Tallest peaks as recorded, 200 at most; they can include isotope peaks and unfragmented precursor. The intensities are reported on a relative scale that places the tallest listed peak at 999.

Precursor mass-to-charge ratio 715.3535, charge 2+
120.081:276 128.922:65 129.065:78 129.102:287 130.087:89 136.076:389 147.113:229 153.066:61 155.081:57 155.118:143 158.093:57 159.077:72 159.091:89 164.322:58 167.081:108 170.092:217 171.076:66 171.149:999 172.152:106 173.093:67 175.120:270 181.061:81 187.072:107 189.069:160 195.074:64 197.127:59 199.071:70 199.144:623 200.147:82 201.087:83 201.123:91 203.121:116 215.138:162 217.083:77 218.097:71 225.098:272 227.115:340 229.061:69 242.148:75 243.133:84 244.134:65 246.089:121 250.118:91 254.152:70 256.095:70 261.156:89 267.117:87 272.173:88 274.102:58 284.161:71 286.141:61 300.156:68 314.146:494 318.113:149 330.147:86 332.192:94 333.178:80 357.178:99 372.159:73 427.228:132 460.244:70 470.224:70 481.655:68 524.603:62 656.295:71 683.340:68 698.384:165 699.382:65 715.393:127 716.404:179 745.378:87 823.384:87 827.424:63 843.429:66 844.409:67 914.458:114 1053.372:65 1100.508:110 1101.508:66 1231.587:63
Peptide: VVMGESEGTLISHA (confident)
PTMs: none
Monoisotopic mass: 1428.6919 Da
Error: +0.4 ppm
Explained intensity: 33%
Bond coverage: 7 of 13
Protein: Uridylate kinase (pyrH, B4F2D1)
Protein positions: 229-242
Measured neutral mass: 1428.692 Da
Order not fixed by the main ion series: M3-E5, G8-L10, H13-A14
Assignments: a2 171.149; a2 M+1 172.152; b2 199.144; b2 M+1 200.147; y2 227.115; GES-H2O internal 256.095; GES internal 274.102; y3 314.146; MGE internal 318.113; y4 427.228; y7 698.384; y7 M+1 699.382; y8 827.424; y9 914.458

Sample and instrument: Species in the dataset: Candida albicans and Proteus mirabilis HI4320. The protease here was trypsin. Instrument used: Q Exactive HF.